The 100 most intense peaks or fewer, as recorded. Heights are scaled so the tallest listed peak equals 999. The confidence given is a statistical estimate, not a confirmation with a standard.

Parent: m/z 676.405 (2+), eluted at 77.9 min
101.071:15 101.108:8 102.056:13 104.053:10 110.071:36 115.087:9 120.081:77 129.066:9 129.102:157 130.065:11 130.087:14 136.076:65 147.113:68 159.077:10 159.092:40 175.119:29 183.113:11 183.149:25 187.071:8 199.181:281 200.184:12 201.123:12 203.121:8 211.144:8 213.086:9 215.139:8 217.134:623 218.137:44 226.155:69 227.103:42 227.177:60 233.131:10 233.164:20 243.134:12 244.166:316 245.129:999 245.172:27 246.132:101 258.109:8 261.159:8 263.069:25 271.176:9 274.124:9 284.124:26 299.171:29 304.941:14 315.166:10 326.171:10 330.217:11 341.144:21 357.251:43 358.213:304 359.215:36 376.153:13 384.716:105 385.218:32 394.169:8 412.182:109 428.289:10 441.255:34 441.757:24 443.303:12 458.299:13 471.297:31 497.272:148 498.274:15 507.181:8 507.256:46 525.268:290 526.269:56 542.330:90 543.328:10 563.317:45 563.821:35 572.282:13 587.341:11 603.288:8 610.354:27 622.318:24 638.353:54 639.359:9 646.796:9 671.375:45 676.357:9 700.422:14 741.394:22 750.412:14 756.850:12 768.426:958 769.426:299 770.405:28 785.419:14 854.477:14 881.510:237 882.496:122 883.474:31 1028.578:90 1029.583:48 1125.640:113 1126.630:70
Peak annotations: 245.13 is int. PF | 768.43 is y8 | 217.13 is int. PF-CO | 244.17 is y2 | 358.21 is int. IPF | 769.43 is y8+i | 525.27 is int. PEGGAL | 199.18 is a2 | 881.51 is y9 | 129.10 is y1-H2O | 1125.64 is y11 | 412.18 is int. PEGGA | 384.72 is y8^2 | 246.13 is int. PF+i | 542.33 is y6 | 1028.58 is y10 | 120.08 is immonium F | 226.16 is y2-H2O | 147.11 is y1 | 227.18 is b2 | 526.27 is int. PEGGAL+i | 1029.58 is y10+i | 671.38 is y7 | 563.32 is y11^2 | 218.14 is int. PF-CO+i | 357.25 is y3 | 227.10 is int. PE | 359.22 is int. IPF+i | 563.82 is y11^2+i | 441.26 is y9^2 | 385.22 is y8^2+i | 471.30 is b4 | 299.17 is int. GGAL | 284.12 is int. PEG | 183.15 is int. IP-CO | 441.76 is y9^2+i | 341.14 is int. PEGG | 233.16 is int. FL-CO | 101.07 is int. GA-CO | 130.09 is y1-NH3 | 750.41 is y8-H2O | 102.06 is immonium E | 200.18 is a2+i | 443.30 is a4 | 159.08 is int. EG-CO | 428.29 is y4 | 543.33 is y6+i | 129.07 is int. GA | 101.11 is immonium K | 211.14 is int. IP | 187.07 is int. EG | 261.16 is int. FL
Best match: LIPFLPEGGALPK [near certain]
Mods: none; Calculated monoisotopic mass: 1350.7911 Da; Share of listed intensity explained: 84%; Bond coverage: 10 of 12; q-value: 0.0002; Neutral mass: 1350.795 Da; Stretches of unproven order: none

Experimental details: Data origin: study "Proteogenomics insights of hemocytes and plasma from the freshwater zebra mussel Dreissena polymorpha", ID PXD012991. Material from Dreissena polymorpha was analysed. Digestion of the proteins employed trypsin. Note that the instrument was Q Exactive.